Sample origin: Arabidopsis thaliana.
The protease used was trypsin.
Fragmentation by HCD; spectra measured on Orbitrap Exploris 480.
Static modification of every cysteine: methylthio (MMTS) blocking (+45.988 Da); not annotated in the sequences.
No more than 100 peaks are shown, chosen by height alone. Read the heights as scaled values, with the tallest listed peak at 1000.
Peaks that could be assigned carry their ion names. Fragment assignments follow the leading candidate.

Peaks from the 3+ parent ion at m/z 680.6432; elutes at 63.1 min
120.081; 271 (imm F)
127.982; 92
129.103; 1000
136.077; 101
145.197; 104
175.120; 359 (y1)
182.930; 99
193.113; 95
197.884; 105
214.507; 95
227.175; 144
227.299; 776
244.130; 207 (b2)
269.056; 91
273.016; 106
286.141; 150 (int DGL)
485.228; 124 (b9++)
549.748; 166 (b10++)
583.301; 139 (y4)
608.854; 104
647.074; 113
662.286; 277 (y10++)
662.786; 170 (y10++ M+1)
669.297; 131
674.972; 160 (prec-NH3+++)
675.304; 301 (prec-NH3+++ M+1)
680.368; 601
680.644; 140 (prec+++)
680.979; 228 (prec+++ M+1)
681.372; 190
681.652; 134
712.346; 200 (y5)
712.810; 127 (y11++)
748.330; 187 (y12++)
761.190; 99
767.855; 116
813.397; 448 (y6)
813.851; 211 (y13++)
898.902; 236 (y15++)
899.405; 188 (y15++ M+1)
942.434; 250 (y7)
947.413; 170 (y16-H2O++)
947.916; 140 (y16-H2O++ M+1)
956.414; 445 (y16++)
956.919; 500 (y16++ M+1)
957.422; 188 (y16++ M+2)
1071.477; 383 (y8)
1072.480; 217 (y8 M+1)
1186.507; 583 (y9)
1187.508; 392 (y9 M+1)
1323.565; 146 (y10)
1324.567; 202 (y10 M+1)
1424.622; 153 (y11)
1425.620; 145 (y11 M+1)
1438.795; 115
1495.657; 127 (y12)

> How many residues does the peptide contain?
17 amino acid residues.

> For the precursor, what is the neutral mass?
Neutral mass: 2038.908 Da; formula: (m/z − 1.00728) × 3.

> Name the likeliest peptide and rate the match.
KDGLMATHDEETENFFR, 99%

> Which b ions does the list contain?
b2, b9 and b10.

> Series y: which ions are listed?
y1, y4, y5, y6, y7, y8, y9, y10, y11, y12, y13, y15 and y16.

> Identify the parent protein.
Phospholipase D alpha 1 (PLDALPHA1, Q38882), residues 284 to 300 (not unique: other genes encoding it, 4).